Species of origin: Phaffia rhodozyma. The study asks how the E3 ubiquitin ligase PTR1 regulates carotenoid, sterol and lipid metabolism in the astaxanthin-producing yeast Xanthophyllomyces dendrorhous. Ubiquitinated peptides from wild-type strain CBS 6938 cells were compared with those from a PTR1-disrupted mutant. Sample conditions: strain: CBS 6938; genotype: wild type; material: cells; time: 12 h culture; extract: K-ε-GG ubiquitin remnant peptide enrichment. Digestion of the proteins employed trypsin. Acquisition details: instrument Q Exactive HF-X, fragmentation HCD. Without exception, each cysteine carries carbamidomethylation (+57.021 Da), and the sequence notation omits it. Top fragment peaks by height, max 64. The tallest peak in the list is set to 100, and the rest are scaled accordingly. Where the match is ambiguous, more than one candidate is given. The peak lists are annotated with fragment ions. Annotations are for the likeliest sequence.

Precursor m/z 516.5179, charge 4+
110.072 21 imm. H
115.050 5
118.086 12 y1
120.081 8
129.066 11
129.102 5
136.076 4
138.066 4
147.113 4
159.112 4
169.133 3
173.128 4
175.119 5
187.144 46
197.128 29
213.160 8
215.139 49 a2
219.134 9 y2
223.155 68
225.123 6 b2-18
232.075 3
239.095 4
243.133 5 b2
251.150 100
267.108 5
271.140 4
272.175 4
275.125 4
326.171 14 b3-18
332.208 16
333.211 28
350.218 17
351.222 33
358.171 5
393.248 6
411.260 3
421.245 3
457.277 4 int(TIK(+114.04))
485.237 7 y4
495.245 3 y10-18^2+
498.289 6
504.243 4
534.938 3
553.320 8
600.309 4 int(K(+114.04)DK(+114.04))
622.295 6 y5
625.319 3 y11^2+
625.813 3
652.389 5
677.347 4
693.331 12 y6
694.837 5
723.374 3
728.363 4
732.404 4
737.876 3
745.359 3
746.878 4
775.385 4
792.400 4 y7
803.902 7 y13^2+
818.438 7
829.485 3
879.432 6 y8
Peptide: EITIK(+114.04)DK(+114.04)GASVAHHETV (prob. 0.85)
Chemical formula: C87H143N27O31; Calculated mass: 2062.0443 Da; Mass error: -0.9 ppm; Matched intensity: 25%; Bond coverage: 10 of 16; Protein match: Mfs monosaccharide transporter (A0A0F7ST99); Residues: 525-541; Protein's organism: Phaffia rhodozyma; Residues whose order the peaks leave open: E1-I2, T3-I4, K5-D6, K7-A9, H14-E15